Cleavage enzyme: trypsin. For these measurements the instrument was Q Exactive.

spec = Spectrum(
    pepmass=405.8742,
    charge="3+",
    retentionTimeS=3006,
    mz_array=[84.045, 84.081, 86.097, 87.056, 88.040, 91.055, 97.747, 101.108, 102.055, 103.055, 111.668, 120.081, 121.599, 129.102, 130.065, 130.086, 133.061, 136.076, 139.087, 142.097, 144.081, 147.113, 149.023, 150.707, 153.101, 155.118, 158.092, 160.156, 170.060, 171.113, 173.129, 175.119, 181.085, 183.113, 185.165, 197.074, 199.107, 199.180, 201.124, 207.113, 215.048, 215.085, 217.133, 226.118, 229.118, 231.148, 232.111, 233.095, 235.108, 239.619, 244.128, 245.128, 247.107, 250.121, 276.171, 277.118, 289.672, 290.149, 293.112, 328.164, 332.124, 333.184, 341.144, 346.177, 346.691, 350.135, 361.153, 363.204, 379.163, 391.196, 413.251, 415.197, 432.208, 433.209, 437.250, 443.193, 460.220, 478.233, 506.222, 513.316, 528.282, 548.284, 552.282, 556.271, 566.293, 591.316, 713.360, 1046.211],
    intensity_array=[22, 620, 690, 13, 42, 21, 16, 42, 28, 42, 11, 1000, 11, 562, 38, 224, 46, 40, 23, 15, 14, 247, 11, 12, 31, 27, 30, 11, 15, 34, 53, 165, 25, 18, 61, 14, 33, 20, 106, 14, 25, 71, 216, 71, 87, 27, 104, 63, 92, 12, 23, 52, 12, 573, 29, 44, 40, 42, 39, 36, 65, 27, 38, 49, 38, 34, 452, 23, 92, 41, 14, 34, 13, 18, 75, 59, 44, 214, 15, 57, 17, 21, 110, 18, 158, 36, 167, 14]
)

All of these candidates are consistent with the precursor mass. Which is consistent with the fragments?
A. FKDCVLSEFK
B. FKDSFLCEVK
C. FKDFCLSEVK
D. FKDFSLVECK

D, sequence FKDFSLVECK. The b and y ions that match come to 3 for A, 6 for B, 3 for C and 8 for D.

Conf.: confident
Fragment matches: imm(E-H2O) at 84.045, imm(K-NH3) at 84.081, imm(L/I) at 86.097, imm(D) at 88.040, imm(K) at 101.108, imm(E) at 102.055, imm(F) at 120.081, y1-H2O at 129.102, y1-NH3 at 130.086, y1 at 147.113, int SL-CO at 173.129, int SL-H2O at 183.113, int SL at 201.124, int FS-CO at 207.113, int VE at 229.118, y2-H2O at 232.111, y2-NH3 at 233.095, int FS at 235.108, y4++ at 239.619, int KD at 244.128, y2 at 250.121, b2 at 276.171, int VEC at 332.124, int DFS at 350.135, y3-H2O at 361.153, a3 at 363.204, y3 at 379.163, b3 at 391.196, y4-H2O at 460.220, y4 at 478.233, y5 at 591.316